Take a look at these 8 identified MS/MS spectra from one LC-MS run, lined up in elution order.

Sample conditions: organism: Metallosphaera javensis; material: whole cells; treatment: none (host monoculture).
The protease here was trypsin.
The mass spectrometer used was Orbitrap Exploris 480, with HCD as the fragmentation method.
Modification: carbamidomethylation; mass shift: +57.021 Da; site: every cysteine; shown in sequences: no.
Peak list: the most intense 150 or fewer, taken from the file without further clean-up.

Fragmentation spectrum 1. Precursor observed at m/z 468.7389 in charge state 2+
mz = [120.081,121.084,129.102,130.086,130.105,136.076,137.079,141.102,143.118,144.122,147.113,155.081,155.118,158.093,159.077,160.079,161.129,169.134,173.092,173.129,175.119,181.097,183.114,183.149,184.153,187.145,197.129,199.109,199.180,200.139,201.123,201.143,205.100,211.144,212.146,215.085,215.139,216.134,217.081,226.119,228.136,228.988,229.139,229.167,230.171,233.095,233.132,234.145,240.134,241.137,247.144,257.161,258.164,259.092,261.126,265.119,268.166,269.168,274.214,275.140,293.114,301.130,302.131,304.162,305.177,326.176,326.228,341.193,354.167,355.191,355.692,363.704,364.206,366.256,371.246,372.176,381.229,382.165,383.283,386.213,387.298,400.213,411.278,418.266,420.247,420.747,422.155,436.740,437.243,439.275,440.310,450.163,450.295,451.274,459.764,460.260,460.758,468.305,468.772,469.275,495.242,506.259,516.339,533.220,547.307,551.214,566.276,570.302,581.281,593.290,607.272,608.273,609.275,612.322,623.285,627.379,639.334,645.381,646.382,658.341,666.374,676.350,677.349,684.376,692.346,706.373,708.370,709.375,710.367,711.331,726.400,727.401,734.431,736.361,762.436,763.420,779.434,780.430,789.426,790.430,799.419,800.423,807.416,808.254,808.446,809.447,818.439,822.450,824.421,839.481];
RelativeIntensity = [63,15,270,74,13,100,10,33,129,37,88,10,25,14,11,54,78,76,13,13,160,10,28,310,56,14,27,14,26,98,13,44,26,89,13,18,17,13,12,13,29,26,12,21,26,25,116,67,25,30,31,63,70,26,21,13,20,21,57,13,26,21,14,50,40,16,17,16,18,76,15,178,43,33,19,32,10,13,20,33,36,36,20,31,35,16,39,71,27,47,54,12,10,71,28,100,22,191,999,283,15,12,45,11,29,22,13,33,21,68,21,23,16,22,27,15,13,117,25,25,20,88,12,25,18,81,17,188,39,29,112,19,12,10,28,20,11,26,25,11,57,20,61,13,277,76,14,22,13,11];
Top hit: M(ox)IEELASK
How sure: 90%
Peak identities: 129.102 (y_1-H2O) | 130.086 (y_1-NH3) | 130.105 (y_1-H2O isotope) | 147.113 (y_1) | 197.129 (b_2-CH4SO) | 201.123 (y_4-NH3++) | 216.134 (y_2-H2O) | 233.132 (a_2) | 234.145 (y_2) | 261.126 (b_2) | 305.177 (y_3) | 386.213 (y_7-H2O++) | 418.266 (y_4) | 436.740 (precursor-CH4SO++) | 437.243 (precursor-CH4SO++ isotope) | 547.307 (y_5) | 639.334 (b_6-CH4SO) | 658.341 (y_6-H2O) | 676.350 (y_6) | 677.349 (y_6 isotope) | 789.426 (y_7) | 790.430 (y_7 isotope)

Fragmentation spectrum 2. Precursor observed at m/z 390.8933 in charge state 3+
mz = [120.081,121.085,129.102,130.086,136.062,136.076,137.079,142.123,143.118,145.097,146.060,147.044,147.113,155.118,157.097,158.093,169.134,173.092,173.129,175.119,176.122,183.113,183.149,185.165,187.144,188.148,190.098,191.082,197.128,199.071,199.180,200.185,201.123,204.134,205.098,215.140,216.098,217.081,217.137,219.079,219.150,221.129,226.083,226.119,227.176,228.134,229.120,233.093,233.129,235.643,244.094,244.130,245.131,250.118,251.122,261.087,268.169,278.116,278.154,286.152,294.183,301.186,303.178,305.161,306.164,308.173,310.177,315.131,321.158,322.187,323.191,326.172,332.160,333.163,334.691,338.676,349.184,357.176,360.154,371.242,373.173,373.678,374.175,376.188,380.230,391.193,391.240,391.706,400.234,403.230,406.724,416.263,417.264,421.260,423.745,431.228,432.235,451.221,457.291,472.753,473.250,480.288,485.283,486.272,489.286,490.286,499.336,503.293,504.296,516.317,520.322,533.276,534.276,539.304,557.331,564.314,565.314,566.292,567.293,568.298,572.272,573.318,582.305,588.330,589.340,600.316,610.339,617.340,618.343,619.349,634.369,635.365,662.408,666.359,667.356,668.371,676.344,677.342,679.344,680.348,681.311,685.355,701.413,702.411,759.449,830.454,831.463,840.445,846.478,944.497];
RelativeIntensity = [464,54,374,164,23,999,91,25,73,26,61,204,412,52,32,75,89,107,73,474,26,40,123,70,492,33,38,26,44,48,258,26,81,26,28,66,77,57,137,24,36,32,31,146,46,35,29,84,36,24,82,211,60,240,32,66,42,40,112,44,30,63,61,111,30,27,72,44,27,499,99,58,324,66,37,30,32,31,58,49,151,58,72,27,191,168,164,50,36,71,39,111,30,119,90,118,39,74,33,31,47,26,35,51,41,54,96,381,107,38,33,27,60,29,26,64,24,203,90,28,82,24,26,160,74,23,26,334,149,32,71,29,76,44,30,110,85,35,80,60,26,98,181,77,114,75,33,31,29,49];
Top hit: LINELMRPGK
How sure: 90%
Peak identities: 129.102 (y_1-H2O) | 130.086 (y_1-NH3) | 147.113 (y_1) | 199.180 (a_2) | 200.185 (a_2 isotope) | 204.134 (y_2) | 227.176 (b_2) | 286.152 (y_5-NH3++) | 301.186 (y_3) | 406.724 (y_7-H2O++) | 457.291 (y_4) | 472.753 (y_8++) | 588.330 (y_5) | 701.413 (y_6) | 702.411 (y_6 isotope) | 830.454 (y_7) | 831.463 (y_7 isotope) | 944.497 (y_8)

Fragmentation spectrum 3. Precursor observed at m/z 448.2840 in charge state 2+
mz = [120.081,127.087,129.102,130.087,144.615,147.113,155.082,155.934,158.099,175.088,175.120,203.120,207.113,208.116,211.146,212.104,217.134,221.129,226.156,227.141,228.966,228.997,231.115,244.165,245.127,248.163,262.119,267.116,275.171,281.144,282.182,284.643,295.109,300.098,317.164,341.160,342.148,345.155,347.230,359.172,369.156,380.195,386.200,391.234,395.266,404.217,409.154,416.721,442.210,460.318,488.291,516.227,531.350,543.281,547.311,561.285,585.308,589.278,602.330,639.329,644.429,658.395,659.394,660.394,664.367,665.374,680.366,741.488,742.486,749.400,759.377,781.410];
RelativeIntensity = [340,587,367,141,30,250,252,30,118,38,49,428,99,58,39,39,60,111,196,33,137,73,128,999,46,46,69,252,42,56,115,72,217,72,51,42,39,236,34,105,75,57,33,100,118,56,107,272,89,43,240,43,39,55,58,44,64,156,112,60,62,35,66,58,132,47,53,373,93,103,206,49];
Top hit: GPPLALVTK
How sure: 99%
Peak identities: 127.087 (a_2) | 129.102 (y_1-H2O) | 130.087 (y_1-NH3) | 147.113 (y_1) | 155.082 (b_2) | 248.163 (y_2) | 282.182 (PLA internal) | 347.230 (y_3) | 395.266 (PLAL internal) | 460.318 (y_4) | 531.350 (y_5) | 644.429 (y_6) | 741.488 (y_7) | 742.486 (y_7 isotope)
Probably co-isolated: M(ox)FNPFPK [z=2] - 244.165 (y_2) | 295.109 (b_2) | 391.234 (y_3) | 409.154 (b_3) | 488.291 (y_4) | 602.330 (y_5) | 749.400 (y_6)

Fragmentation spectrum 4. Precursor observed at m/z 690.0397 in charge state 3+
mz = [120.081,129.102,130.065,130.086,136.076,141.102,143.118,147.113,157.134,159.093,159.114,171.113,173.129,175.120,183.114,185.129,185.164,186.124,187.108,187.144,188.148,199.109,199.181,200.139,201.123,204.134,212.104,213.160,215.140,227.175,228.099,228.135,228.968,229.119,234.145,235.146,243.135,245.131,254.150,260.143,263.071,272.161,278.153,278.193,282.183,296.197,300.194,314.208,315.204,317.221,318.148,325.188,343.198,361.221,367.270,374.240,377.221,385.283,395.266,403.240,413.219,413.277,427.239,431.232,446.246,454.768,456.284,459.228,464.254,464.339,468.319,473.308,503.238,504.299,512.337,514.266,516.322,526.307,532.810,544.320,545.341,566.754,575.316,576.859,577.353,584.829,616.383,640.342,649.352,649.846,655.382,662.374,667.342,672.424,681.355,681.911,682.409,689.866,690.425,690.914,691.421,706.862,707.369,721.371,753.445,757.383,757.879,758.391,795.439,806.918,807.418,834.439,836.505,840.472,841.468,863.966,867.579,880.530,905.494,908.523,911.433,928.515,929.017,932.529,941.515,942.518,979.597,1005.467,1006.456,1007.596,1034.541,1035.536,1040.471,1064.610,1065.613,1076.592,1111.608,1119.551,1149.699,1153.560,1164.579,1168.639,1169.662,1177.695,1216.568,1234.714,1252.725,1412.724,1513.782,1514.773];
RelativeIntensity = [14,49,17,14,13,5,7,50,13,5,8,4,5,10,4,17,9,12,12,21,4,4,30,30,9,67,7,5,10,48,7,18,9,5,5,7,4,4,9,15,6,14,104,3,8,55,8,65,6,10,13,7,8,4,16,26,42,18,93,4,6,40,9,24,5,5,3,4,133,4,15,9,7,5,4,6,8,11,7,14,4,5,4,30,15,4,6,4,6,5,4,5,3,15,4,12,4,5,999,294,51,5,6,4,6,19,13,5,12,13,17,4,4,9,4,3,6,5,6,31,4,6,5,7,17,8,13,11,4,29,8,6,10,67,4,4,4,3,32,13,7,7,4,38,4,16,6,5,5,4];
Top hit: IASAIVTDEGGITSHAAIVSR
How sure: 90%
Peak identities: 157.134 (a_2) | 175.120 (y_1) | 185.129 (b_2) | 254.150 (b_3-H2O) | 272.161 (b_3) | 315.204 (a_4) | 325.188 (b_4-H2O) | 343.198 (b_4) | 361.221 (y_3) | 377.221 (y_7++) | 456.284 (b_5) | 545.341 (y_5) | 584.829 (y_12++) | 616.383 (y_6) | 640.342 (y_13-H2O++) | 649.352 (y_13++) | 706.862 (y_14++) | 707.369 (y_14++ isotope) | 753.445 (y_7) | 757.383 (y_15++) | 757.879 (y_15++ isotope) | 806.918 (y_16++) | 807.418 (y_16++ isotope) | 840.472 (y_8) | 841.468 (y_8 isotope) | 941.515 (y_9) | 942.518 (y_9 isotope) | 1111.608 (y_11) | 1168.639 (y_12) | 1412.724 (y_14) | 1513.782 (y_15) | 1514.773 (y_15 isotope)

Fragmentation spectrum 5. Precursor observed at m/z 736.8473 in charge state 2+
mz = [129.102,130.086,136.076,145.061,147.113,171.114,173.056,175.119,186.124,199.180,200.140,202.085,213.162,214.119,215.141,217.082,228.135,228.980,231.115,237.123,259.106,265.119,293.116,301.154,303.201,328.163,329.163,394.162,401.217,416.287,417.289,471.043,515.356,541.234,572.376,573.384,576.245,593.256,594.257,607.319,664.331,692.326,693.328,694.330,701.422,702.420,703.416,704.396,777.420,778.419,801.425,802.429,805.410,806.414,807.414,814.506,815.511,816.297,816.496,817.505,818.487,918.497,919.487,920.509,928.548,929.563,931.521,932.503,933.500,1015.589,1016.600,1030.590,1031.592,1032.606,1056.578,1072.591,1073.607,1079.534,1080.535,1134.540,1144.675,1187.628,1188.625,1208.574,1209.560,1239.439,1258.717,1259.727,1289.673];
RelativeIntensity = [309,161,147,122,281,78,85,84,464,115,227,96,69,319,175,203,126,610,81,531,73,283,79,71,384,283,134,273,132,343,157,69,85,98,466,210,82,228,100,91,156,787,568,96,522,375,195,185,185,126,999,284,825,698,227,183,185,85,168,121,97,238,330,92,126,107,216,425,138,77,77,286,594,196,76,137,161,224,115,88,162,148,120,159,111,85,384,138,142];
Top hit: TYEFMPPEVFGR
How sure: 99%
Peak identities: 136.076 (Y immonium) | 175.119 (y_1) | 237.123 (a_2) | 265.119 (b_2) | 394.162 (b_3) | 401.217 (y_7++) | 541.234 (b_4) | 607.319 (y_5) | 801.425 (y_7) | 802.429 (y_7 isotope) | 1079.534 (y_9) | 1080.535 (y_9 isotope) | 1208.574 (y_10)
Probably co-isolated: KGDEYVIITDGSNLEGVLGVK [z=3] - 147.113 (y_1) | 186.124 (b_2) | 303.201 (y_3) | 416.287 (y_4) | 515.356 (y_5) | 572.376 (y_6) | 593.256 (b_5) | 692.326 (b_6) | 701.422 (y_7) | 805.410 (b_7) | 814.506 (y_8) | 918.497 (b_8) | 928.548 (y_9) | 1187.628 (y_12)

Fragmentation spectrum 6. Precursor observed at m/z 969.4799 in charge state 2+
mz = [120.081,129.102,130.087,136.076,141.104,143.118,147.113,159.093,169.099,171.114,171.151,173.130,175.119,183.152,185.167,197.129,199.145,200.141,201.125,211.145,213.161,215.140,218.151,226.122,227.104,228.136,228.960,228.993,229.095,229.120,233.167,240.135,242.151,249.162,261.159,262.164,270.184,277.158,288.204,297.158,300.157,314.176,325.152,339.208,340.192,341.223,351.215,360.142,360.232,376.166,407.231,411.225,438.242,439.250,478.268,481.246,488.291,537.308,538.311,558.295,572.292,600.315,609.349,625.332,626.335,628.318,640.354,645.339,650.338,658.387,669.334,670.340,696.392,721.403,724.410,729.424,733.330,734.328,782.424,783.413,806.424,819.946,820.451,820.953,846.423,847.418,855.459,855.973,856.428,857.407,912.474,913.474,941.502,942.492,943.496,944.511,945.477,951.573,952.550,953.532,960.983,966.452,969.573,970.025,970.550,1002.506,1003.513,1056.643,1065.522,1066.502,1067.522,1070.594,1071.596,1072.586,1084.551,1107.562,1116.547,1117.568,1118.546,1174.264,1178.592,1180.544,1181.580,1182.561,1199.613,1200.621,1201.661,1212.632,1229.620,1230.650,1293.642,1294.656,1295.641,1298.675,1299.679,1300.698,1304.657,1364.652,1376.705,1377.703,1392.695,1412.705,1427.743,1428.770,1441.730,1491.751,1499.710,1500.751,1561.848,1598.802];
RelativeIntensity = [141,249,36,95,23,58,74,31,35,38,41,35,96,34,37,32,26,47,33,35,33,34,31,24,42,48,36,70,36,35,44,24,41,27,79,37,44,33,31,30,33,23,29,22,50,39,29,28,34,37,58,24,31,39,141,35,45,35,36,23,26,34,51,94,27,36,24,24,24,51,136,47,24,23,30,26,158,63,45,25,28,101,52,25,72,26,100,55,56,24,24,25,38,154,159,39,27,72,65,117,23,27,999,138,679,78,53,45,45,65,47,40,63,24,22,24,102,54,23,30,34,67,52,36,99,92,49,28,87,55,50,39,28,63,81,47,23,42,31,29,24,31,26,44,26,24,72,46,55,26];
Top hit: VGINNFLNGYLPAENM(ox)R
How sure: 90%
Peak identities: 120.081 (F immonium) | 129.102 (a_2) | 136.076 (Y immonium) | 175.119 (y_1) | 270.184 (b_3) | 481.246 (b_5-NH3) | 628.318 (b_6-NH3) | 645.339 (b_6) | 669.334 (y_6-CH4SO) | 670.340 (y_6-CH4SO isotope) | 733.330 (y_6) | 734.328 (y_6 isotope) | 846.423 (y_7) | 912.474 (b_9-NH3) | 913.474 (b_9-NH3 isotope) | 945.477 (y_8-CH4SO) | 960.983 (precursor-NH3++) | 1002.506 (y_9-CH4SO) | 1003.513 (y_9-CH4SO isotope) | 1066.502 (y_9) | 1116.547 (y_10-CH4SO) | 1180.544 (y_10) | 1293.642 (y_11) | 1294.656 (y_11 isotope) | 1376.705 (y_12-CH4SO) | 1377.703 (y_12-CH4SO isotope) | 1598.802 (b_15-H2O)

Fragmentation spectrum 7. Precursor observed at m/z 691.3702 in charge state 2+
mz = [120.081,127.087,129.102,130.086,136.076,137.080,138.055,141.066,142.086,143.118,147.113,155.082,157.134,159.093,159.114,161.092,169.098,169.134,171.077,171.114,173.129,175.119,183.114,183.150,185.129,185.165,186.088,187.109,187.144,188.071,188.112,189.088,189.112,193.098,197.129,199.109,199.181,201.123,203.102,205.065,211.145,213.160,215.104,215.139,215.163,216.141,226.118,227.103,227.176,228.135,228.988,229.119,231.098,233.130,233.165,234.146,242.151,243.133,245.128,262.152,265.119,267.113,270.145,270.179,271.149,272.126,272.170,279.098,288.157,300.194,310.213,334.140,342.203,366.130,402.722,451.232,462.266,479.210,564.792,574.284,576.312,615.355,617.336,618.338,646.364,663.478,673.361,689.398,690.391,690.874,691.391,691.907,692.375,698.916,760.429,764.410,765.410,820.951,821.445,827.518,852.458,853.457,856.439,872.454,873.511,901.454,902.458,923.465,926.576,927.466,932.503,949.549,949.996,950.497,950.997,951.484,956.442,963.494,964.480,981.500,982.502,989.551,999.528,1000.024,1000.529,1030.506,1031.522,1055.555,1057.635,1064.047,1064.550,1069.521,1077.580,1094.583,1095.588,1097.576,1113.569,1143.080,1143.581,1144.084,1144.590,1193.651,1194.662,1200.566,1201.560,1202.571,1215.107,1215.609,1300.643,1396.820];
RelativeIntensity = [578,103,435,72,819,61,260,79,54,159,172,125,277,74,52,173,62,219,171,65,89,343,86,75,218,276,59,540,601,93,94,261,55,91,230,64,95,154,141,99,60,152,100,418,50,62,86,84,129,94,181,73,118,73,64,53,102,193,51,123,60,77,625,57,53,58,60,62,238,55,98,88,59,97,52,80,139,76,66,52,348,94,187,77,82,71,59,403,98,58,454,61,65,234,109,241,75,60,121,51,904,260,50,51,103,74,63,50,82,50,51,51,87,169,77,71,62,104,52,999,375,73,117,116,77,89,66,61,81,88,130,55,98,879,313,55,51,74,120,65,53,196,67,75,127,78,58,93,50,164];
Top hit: TSVLEYLNSISR
How sure: 99%
Peak identities: 136.076 (Y immonium) | 137.080 (Y immonium isotope) | 161.092 (a_2) | 171.077 (b_2-H2O) | 175.119 (y_1) | 189.088 (b_2) | 245.128 (y_2-NH3) | 262.152 (y_2) | 270.145 (b_3-H2O) | 271.149 (b_3-H2O isotope) | 288.157 (b_3) | 300.194 (SVL internal) | 342.203 (VLE internal) | 462.266 (y_4) | 576.312 (y_5) | 689.398 (y_6) | 852.458 (y_7) | 853.457 (y_7 isotope) | 963.494 (y_8-H2O) | 964.480 (y_8-NH3) | 981.500 (y_8) | 982.502 (y_8 isotope) | 1094.583 (y_9) | 1095.588 (y_9 isotope) | 1193.651 (y_10) | 1194.662 (y_10 isotope)

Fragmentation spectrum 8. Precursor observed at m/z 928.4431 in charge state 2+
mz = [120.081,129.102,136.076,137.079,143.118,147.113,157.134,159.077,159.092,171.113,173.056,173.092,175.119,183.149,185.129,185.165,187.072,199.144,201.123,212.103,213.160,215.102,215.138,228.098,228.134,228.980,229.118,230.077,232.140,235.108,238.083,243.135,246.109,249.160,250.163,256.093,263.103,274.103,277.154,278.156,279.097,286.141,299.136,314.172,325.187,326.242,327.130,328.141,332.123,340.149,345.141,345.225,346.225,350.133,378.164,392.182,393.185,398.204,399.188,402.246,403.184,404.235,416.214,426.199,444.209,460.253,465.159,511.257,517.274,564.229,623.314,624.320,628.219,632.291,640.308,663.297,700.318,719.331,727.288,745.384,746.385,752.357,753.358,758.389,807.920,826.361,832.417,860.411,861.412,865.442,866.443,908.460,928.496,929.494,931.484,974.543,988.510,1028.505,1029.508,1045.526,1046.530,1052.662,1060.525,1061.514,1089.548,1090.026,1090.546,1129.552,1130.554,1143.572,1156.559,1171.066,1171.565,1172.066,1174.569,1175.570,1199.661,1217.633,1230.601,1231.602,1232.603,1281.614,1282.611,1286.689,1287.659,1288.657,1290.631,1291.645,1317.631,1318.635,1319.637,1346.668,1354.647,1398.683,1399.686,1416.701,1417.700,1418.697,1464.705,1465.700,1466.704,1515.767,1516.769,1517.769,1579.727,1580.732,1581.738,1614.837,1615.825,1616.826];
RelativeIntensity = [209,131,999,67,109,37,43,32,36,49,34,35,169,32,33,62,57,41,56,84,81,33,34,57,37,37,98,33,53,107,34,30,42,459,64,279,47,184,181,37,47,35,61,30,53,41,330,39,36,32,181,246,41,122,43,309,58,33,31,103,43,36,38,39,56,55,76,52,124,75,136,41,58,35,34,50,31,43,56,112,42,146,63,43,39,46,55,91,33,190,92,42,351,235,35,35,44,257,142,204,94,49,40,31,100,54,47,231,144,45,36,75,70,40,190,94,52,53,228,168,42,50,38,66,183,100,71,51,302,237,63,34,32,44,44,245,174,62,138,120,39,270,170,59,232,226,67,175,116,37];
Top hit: YLDFSTTYLEYDLGR
How sure: 99%
Peak identities: 120.081 (F immonium) | 136.076 (Y immonium) | 137.079 (Y immonium isotope) | 143.118 (LG-CO internal) | 171.113 (LG internal) | 175.119 (y_1) | 201.123 (LD-CO internal) | 215.138 (LE-CO internal) | 229.118 (LD internal) | 232.140 (y_2) | 235.108 (FS internal) | 243.135 (LE internal) | 249.160 (a_2) | 250.163 (a_2 isotope) | 263.103 (DF internal) | 277.154 (b_2) | 278.156 (b_2 isotope) | 279.097 (YD internal) | 286.141 (DLG internal) | 332.123 (DFS-H2O internal) | 345.225 (y_3) | 346.225 (y_3 isotope) | 350.133 (DFS internal) | 392.182 (b_3) | 393.185 (b_3 isotope) | 460.253 (y_4) | 623.314 (y_5) | 624.320 (y_5 isotope) | 752.357 (y_6) | 753.358 (y_6 isotope) | 865.442 (y_7) | 866.443 (y_7 isotope) | 1028.505 (y_8) | 1029.508 (y_8 isotope) | 1129.552 (y_9) | 1130.554 (y_9 isotope) | 1230.601 (y_10) | 1231.602 (y_10 isotope) | 1232.603 (y_10 2nd isotope) | 1317.631 (y_11) | 1318.635 (y_11 isotope) | 1319.637 (y_11 2nd isotope) | 1464.705 (y_12) | 1465.700 (y_12 isotope) | 1466.704 (y_12 2nd isotope) | 1579.727 (y_13) | 1580.732 (y_13 isotope) | 1581.738 (y_13 2nd isotope)
Probably co-isolated: DGTAVYGEYDVVVEIEGKDLDDINR [z=3] - 173.056 (b_2) | 274.103 (b_3) | 345.141 (b_4) | 402.246 (y_3) | 444.209 (b_5) | 517.274 (y_4) | 745.384 (y_6) | 860.411 (y_7) | 988.510 (y_8) | 1045.526 (y_9) | 1174.569 (y_10) | 1287.659 (y_11) | 1416.701 (y_12) | 1515.767 (y_13) | 1614.837 (y_14)